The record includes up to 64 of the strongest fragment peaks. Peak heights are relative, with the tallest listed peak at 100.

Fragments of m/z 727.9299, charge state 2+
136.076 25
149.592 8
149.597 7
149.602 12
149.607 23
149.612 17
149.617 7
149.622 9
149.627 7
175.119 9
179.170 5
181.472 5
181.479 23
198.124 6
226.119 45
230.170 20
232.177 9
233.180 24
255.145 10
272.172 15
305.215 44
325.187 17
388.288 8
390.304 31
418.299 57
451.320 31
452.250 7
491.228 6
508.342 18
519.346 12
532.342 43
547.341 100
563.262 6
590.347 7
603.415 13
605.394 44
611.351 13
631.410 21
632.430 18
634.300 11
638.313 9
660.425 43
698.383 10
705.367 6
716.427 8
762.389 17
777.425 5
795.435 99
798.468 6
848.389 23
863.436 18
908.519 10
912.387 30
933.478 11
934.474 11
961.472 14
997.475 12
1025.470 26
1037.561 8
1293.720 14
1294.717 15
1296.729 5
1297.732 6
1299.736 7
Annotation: 451.320 -> y1 +K(+304.21); 611.351 -> y2 +C(+57.02); 698.383 -> y3 +S; 795.435 -> y4 +P; 908.519 -> y5 +I; 1037.561 -> y6 +E; 418.299 -> b1 +(+304.21)-I; 547.341 -> b2 +E; 660.425 -> b3 +I; 777.425 -> y4-H2O; 390.304 -> a1; 519.346 -> a2; 632.430 -> a3; 305.215 -> whole tag
Candidate sequences:
  (+304.21)-IEIPSC(+57.02)K(+304.21) (confidence 99%)
Modifications: a TMTpro tag on the N-terminus, carbamidomethylation on C6 and a TMTpro tag on K7
Theoretical neutral mass: 1453.8460 Da
Share of listed intensity explained: 40%
Precursor neutral mass: 1453.845 Da
Residues whose order the peaks leave open: none

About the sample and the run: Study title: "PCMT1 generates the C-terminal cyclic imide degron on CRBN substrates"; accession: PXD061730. The study covers Homo sapiens and Mus musculus. Digestion: trypsin. Run on Orbitrap Eclipse, fragmented with HCD.